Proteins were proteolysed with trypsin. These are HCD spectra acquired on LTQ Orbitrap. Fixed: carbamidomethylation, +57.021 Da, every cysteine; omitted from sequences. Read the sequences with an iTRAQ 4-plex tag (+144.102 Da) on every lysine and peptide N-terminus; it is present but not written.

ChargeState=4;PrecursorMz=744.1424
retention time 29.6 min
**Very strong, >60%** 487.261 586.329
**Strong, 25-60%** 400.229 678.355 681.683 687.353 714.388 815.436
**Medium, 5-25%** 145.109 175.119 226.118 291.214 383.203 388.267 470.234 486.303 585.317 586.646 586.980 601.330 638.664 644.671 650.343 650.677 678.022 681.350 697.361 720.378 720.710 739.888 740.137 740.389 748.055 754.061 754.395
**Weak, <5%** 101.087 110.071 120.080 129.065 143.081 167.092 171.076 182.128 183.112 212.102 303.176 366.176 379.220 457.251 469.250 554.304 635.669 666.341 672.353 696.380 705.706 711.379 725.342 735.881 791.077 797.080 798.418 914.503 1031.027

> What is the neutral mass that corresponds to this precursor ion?
Neutral mass = 4 × (m/z − 1.00728) = 2972.540 Da.

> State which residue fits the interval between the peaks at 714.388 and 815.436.
Between the peaks lies a gap of 101.048, matching threonine (T), for which the residue mass is 101.048.

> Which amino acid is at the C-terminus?
R, that is, arginine.

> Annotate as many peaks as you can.
175.119 y1, 303.176 y2, 400.229 y3, 487.261 y4, 586.329 y5, 714.388 y6, 815.436 y7, 914.503 y8, 486.303 b3, 601.330 b4, 379.220 b5 2+, 585.317 b9 2+, 586.646 b14 3+, 644.671 b16 3+, 687.353 b17 3+, 720.378 b18 3+, 754.061 b19 3+, 383.203 y3-NH3, 469.250 y4-H2O, 470.234 y4-NH3, 696.380 y6-H2O, 697.361 y6-NH3, 739.888 parent-NH3 4+, 226.118 PQ internal, 145.109 cleaved tag, 586.980 b14 3+ isotope, 720.710 b18 3+ isotope, 740.137 parent-NH3 4+ isotope, 740.389 parent-NH3 4+ 2nd isotope, 754.395 b19 3+ isotope

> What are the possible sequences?
VLEDRPLSDKGSGDSSQVTQVSPQR, probability 99%

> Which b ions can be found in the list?
b3, b4, b5, b9, b14, b16, b17, b18 and b19.